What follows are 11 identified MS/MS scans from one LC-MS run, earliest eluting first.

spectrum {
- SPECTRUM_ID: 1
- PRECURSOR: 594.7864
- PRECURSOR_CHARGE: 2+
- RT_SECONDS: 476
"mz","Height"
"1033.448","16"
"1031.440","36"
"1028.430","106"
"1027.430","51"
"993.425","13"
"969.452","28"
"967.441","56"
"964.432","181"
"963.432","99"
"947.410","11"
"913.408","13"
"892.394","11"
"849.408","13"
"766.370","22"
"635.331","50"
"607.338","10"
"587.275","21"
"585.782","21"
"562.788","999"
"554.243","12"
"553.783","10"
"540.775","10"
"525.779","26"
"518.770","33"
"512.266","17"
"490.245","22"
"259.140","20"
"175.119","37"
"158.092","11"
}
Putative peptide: [+304.2071]-GSGEMM[+15.9949]TR [85%]
Chemical formula: C40[13C]7H82N12[15N]2O17S2; Precursor mass error: -1.4 ppm
Assigned peaks: 175.12 is y1; 554.24 is y4; 635.33 is b4; 766.37 is b5; 913.41 is b6; 158.09 is y1-NH3; 259.14 is y2-NH3; 490.25 is y4-CH4SO; 849.41 is b6-CH4SO; 607.34 is a4; 562.79 is parent-CH4SO++; 585.78 is parent-H2O++

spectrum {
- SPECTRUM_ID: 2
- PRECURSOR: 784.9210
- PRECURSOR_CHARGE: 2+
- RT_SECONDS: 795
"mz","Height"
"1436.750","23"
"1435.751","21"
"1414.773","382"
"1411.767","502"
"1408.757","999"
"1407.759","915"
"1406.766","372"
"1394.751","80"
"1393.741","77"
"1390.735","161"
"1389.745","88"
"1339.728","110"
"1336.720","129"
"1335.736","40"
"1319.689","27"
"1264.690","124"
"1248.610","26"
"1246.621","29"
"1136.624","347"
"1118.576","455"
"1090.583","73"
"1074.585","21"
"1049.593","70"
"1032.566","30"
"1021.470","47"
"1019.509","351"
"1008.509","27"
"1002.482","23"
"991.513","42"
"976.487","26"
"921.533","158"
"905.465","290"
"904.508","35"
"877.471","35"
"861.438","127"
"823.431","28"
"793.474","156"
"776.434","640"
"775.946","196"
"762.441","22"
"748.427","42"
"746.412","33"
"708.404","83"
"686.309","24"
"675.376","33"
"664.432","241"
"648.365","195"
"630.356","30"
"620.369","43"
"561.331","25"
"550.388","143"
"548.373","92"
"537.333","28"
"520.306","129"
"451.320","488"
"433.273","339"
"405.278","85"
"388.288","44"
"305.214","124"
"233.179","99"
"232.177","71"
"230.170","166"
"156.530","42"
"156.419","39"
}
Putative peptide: [+304.2071]-GAQNADC[+57.0215]PK[+304.2071] [99%]
Chemical formula: C53[13C]14H111N15[15N]4O21S; Precursor mass error: +0.0 ppm; Organism: Mus musculus
Assigned peaks: 451.32 is y1; 548.37 is y2; 708.40 is y3; 823.43 is y4; 1008.51 is y6; 433.27 is b2; 561.33 is b3; 675.38 is b4; 746.41 is b5; 861.44 is b6; 1021.47 is b7; 405.28 is a2; 305.21 is tag ion

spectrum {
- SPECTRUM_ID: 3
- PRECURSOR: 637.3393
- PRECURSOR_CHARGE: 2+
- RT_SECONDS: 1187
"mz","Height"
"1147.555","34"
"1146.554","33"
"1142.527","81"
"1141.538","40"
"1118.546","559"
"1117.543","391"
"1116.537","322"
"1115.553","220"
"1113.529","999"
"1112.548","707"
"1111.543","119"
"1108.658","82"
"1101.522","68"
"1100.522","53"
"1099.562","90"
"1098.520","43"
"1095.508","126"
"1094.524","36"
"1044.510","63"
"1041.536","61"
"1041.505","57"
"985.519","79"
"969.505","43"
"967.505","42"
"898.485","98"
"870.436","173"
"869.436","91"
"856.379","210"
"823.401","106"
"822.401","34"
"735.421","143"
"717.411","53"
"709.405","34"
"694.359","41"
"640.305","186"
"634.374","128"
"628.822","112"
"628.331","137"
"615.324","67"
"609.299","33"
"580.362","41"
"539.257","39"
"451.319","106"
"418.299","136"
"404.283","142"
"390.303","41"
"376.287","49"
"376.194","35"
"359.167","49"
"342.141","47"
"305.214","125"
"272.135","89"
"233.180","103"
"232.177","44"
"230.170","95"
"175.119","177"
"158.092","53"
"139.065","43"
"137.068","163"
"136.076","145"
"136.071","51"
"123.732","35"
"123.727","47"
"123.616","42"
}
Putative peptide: [+304.2071]-LSETYSNR [99%]
Chemical formula: C48[13C]7H89N13[15N]2O19; Precursor mass error: +0.5 ppm; Organism: Mus musculus
Assigned peaks: 175.12 is y1; 376.19 is y3; 539.26 is y4; 640.31 is y5; 856.38 is y7; 418.30 is b1; 634.37 is b3; 735.42 is b4; 898.49 is b5; 985.52 is b6; 1099.56 is b7; 158.09 is y1-NH3; 272.14 is y2-NH3; 359.17 is y3-NH3; 717.41 is b4-H2O; 967.51 is b6-H2O; 390.30 is a1; 628.33 is parent-H2O++; 628.82 is parent-NH3++; 136.08 is imm. Y; 305.21 is tag ion

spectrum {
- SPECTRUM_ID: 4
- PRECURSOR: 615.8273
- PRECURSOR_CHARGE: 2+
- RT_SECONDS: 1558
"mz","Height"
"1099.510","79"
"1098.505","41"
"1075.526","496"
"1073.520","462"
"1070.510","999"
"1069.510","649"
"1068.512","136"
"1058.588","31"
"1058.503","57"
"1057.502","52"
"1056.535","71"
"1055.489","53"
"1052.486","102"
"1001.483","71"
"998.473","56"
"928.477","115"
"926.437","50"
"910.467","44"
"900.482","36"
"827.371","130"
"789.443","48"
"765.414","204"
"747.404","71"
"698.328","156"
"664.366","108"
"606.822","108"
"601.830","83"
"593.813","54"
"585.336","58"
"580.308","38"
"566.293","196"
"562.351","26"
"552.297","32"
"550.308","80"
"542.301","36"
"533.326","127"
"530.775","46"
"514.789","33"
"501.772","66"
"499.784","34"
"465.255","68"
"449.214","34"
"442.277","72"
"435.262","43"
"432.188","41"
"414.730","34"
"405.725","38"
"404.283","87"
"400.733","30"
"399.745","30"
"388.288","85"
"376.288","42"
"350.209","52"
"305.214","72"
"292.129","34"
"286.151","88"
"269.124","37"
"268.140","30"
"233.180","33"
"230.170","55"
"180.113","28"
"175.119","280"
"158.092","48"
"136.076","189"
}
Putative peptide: [+304.2071]-VEMTYQR [99%]
Chemical formula: C47[13C]7H88N12[15N]2O16S; Precursor mass error: +0.1 ppm; Organism: Mus musculus
Assigned peaks: 175.12 is y1; 698.33 is y5; 827.37 is y6; 404.28 is b1; 533.33 is b2; 664.37 is b3; 765.41 is b4; 928.48 is b5; 1056.54 is b6; 158.09 is y1-NH3; 286.15 is y2-NH3; 449.21 is y3-NH3; 747.40 is b4-H2O; 910.47 is b5-H2O; 376.29 is a1; 900.48 is a5; 606.82 is parent-H2O++; 136.08 is imm. Y; 305.21 is tag ion

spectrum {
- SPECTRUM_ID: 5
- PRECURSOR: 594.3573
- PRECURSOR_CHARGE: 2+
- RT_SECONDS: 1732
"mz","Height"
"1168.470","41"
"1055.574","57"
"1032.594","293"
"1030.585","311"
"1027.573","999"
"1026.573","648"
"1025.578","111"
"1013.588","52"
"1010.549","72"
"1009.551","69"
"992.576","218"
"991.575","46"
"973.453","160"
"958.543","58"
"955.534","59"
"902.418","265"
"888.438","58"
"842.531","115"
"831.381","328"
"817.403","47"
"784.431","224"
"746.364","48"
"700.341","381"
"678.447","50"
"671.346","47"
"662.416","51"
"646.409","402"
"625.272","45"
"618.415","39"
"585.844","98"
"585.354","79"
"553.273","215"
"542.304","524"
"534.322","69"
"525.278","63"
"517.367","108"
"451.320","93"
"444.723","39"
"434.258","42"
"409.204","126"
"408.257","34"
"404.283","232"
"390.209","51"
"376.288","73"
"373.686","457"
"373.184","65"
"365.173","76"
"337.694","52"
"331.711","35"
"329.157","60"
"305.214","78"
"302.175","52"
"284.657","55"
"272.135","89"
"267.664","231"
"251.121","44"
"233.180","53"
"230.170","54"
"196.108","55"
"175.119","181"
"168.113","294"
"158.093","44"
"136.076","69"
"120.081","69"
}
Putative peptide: [+304.2071]-VIEPVGNR [99%]
Chemical formula: C46[13C]7H91N13[15N]2O15; Precursor mass error: +0.5 ppm; Organism: Mus musculus
Assigned peaks: 175.12 is y1; 542.30 is y5; 671.35 is y6; 784.43 is y7; 404.28 is b1; 517.37 is b2; 646.41 is b3; 842.53 is b5; 1013.59 is b7; 158.09 is y1-NH3; 272.14 is y2-NH3; 329.16 is y3-NH3; 525.28 is y5-NH3; 376.29 is a1; 618.42 is a3; 585.35 is parent-H2O++; 585.84 is parent-NH3++; 305.21 is tag ion

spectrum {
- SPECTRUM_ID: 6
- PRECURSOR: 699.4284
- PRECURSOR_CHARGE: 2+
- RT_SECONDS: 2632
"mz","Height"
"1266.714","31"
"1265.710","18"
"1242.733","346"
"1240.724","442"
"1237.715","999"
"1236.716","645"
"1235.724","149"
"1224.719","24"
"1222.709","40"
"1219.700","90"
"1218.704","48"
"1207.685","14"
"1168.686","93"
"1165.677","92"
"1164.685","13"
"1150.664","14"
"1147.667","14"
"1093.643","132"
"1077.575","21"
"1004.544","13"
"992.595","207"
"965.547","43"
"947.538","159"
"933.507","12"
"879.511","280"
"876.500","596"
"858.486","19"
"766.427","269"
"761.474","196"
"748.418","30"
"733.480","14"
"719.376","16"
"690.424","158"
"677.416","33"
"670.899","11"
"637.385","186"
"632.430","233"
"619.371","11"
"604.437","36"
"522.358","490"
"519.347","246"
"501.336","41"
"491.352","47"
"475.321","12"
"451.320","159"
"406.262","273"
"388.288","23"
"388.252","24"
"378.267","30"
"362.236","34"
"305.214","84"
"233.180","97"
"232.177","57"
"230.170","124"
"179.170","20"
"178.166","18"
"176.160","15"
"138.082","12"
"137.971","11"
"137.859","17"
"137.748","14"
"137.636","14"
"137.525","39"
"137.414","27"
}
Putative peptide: [+304.2071]-TIIEDAK[+304.2071] [99%]
Chemical formula: C50[13C]14H110N10[15N]4O19; Precursor mass error: -0.0 ppm; Organism: Mus musculus
Assigned peaks: 451.32 is y1; 522.36 is y2; 637.39 is y3; 766.43 is y4; 879.51 is y5; 992.60 is y6; 406.26 is b1; 519.35 is b2; 632.43 is b3; 761.47 is b4; 876.50 is b5; 947.54 is b6; 619.37 is y3-H2O; 748.42 is y4-H2O; 501.34 is b2-H2O; 858.49 is b5-H2O; 378.27 is a1; 491.35 is a2; 604.44 is a3; 733.48 is a4; 690.42 is parent-H2O++; 305.21 is tag ion

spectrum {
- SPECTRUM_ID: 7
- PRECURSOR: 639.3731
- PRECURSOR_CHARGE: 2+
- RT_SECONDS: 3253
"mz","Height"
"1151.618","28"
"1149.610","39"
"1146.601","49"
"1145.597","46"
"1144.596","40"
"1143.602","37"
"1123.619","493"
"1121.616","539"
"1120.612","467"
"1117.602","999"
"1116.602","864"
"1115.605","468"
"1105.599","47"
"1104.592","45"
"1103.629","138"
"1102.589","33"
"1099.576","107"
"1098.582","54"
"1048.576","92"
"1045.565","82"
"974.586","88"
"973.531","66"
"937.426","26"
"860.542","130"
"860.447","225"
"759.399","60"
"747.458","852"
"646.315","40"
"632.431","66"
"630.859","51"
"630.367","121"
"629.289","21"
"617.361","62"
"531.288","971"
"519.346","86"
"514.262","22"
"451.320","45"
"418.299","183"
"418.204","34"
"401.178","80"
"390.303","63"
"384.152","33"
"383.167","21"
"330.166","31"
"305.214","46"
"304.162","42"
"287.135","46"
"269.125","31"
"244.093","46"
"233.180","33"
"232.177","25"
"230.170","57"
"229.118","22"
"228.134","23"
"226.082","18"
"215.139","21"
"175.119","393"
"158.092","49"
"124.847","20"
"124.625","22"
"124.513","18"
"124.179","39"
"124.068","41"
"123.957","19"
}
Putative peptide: [+304.2071]-LTLDINER [99%]
Chemical formula: C49[13C]7H97N13[15N]2O18; Precursor mass error: +0.4 ppm; Organism: Mus musculus
Assigned peaks: 175.12 is y1; 304.16 is y2; 418.20 is y3; 531.29 is y4; 646.32 is y5; 759.40 is y6; 860.45 is y7; 418.30 is b1; 519.35 is b2; 632.43 is b3; 747.46 is b4; 860.54 is b5; 974.59 is b6; 1103.63 is b7; 158.09 is y1-NH3; 287.14 is y2-NH3; 401.18 is y3-NH3; 514.26 is y4-NH3; 629.29 is y5-NH3; 390.30 is a1; 630.37 is parent-H2O++; 630.86 is parent-NH3++; 215.14 is int(TL); 226.08 is int(NE-H2O); 228.13 is int(IN); 229.12 is int(LD); 244.09 is int(NE); 330.17 is int(TLD); 305.21 is tag ion

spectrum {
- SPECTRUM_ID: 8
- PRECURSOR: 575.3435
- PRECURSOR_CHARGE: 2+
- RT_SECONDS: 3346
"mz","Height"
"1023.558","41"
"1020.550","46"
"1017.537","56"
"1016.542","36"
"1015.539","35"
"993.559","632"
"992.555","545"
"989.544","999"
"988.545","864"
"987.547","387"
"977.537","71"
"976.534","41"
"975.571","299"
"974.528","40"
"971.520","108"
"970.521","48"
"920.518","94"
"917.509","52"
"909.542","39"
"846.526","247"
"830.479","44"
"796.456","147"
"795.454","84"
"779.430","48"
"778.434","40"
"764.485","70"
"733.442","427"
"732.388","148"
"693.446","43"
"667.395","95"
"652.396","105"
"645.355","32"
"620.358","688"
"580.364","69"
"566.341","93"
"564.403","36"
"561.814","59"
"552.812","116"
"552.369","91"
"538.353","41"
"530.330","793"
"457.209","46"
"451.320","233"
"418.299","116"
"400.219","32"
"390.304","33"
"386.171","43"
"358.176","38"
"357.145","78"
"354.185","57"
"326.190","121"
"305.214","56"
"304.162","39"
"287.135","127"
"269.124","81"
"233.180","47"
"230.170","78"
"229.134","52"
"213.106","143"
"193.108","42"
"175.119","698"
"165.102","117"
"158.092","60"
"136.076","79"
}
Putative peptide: [+304.2071]-ISDLIER [99%]
Chemical formula: C44[13C]7H89N11[15N]2O16; Precursor mass error: -0.1 ppm; Organism: Mus musculus
Assigned peaks: 175.12 is y1; 304.16 is y2; 530.33 is y4; 645.36 is y5; 732.39 is y6; 418.30 is b1; 620.36 is b3; 733.44 is b4; 846.53 is b5; 975.57 is b6; 158.09 is y1-NH3; 287.14 is y2-NH3; 400.22 is y3-NH3; 390.30 is a1; 566.34 is parent-H2O++; 305.21 is tag ion

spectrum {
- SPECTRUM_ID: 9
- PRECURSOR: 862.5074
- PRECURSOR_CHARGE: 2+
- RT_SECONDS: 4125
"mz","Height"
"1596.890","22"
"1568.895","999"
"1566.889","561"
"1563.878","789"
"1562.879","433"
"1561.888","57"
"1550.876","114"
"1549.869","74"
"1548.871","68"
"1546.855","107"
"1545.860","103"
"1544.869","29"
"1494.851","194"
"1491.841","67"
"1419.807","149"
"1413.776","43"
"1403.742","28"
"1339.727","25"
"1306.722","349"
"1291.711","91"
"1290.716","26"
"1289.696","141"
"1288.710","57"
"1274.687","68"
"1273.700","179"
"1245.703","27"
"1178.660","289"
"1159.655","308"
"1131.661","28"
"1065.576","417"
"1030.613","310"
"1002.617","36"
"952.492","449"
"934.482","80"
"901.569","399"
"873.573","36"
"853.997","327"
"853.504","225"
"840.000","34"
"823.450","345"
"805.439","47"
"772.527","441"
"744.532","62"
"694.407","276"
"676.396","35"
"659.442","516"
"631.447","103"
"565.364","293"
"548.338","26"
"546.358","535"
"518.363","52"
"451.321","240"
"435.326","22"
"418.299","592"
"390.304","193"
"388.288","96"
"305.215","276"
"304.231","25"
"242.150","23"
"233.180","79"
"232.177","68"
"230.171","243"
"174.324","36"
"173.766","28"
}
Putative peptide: [+304.2071]-LQLLEEENK[+304.2071] [99%]
Chemical formula: C64[13C]14H132N14[15N]4O24; Precursor mass error: -0.6 ppm; Organism: Mus musculus
Assigned peaks: 451.32 is y1; 565.36 is y2; 694.41 is y3; 823.45 is y4; 952.49 is y5; 1065.58 is y6; 1178.66 is y7; 1306.72 is y8; 418.30 is b1; 546.36 is b2; 659.44 is b3; 772.53 is b4; 901.57 is b5; 1030.61 is b6; 1159.66 is b7; 1273.70 is b8; 548.34 is y2-NH3; 676.40 is y3-H2O; 805.44 is y4-H2O; 934.48 is y5-H2O; 1288.71 is y8-H2O; 1289.70 is y8-NH3; 390.30 is a1; 518.36 is a2; 631.45 is a3; 744.53 is a4; 873.57 is a5; 1002.62 is a6; 1131.66 is a7; 1245.70 is a8; 853.50 is parent-H2O++; 854.00 is parent-NH3++; 242.15 is int(QL); 305.22 is tag ion

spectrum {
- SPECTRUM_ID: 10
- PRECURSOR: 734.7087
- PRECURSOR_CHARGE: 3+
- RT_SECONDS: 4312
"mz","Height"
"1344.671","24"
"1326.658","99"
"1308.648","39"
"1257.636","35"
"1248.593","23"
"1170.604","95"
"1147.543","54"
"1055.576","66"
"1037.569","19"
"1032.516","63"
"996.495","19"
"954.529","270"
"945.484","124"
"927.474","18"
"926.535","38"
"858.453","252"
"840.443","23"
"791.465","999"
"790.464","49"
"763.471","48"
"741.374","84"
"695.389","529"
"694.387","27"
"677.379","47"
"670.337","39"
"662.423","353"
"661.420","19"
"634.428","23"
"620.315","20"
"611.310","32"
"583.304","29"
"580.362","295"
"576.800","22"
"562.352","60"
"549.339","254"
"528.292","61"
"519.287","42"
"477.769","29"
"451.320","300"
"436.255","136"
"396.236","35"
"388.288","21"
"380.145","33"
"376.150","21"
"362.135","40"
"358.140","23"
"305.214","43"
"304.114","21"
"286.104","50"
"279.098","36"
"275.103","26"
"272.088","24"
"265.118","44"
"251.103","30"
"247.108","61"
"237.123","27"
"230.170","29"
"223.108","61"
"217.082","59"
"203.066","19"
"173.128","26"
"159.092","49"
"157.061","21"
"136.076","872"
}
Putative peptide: [+304.2071]-MLLEYTDSSYDEK[+304.2071] [99%]
Chemical formula: C85[13C]14H154N16[15N]4O33S; Precursor mass error: -0.7 ppm; Organism: Mus musculus
Assigned peaks: 451.32 is y1; 580.36 is y2; 695.39 is y3; 858.45 is y4; 945.48 is y5; 1032.52 is y6; 1147.54 is y7; 1248.59 is y8; 436.26 is b1; 549.34 is b2; 662.42 is b3; 791.47 is b4; 954.53 is b5; 1055.58 is b6; 1170.60 is b7; 1257.64 is b8; 1344.67 is b9; 562.35 is y2-H2O; 677.38 is y3-H2O; 840.44 is y4-H2O; 927.47 is y5-H2O; 1037.57 is b6-H2O; 1326.66 is b9-H2O; 634.43 is a3; 763.47 is a4; 926.54 is a5; 203.07 is int(DS); 217.08 is int(TD); 223.11 is int(SY-CO); 237.12 is int(YT-CO); 247.11 is int(YT-H2O); 251.10 is int(SY); 265.12 is int(YT); 279.10 is int(YD); 286.10 is int(TDS-H2O); 304.11 is int(TDS); 362.14 is int(YTD-H2O); 380.15 is int(YTD); 136.08 is imm. Y; 305.21 is tag ion

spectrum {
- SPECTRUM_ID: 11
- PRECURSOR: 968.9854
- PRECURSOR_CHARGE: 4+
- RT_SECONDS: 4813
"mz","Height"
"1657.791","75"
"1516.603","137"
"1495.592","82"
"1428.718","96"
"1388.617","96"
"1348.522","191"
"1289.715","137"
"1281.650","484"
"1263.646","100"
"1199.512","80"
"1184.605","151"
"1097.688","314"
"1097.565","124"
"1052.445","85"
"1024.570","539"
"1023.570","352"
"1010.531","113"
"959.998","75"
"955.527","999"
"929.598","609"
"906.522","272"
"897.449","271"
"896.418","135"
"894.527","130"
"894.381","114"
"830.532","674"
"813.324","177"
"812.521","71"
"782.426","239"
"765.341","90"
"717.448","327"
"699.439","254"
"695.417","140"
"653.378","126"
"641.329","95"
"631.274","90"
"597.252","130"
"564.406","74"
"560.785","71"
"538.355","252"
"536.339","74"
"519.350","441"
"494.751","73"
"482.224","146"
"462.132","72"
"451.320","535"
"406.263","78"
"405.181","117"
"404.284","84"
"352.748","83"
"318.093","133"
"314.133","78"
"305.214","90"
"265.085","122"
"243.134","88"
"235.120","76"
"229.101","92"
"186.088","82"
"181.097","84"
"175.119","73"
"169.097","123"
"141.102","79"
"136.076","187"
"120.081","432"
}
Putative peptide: [+304.2071]-TLPTLVPAPPSAEDESAFSDDFPSSLDEDSK[+304.2071] [99%]
Chemical formula: C158[13C]14H264N34[15N]4O62; Precursor mass error: +2.6 ppm; Organism: Mus musculus
Assigned peaks: 451.32 is y1; 538.36 is y2; 653.38 is y3; 782.43 is y4; 897.45 is y5; 1010.53 is y6; 1097.57 is y7; 1184.61 is y8; 1281.65 is y9; 641.33 is y9++; 1428.72 is y10; 1388.62 is y23++; 406.26 is b1; 519.35 is b2; 717.45 is b4; 830.53 is b5; 929.60 is b6; 1097.69 is b8; 1263.65 is y9-H2O; 699.44 is b4-H2O; 812.52 is b5-H2O; 141.10 is int(PA-CO); 169.10 is int(PA); 318.09 is int(SDD); 482.22 is int(PPSAE); 597.25 is int(PPSAED); 120.08 is imm. F; 305.21 is tag ion

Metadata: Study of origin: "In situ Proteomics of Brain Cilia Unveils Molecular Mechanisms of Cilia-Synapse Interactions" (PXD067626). Species: Mus musculus. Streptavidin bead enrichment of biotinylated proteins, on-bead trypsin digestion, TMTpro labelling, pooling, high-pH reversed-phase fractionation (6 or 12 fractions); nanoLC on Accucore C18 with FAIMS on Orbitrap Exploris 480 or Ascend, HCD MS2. Experimental condition: extract: streptavidin-enriched biotinylated proteins; fraction: fraction 4. Protease used: trypsin. Acquired with HCD fragmentation.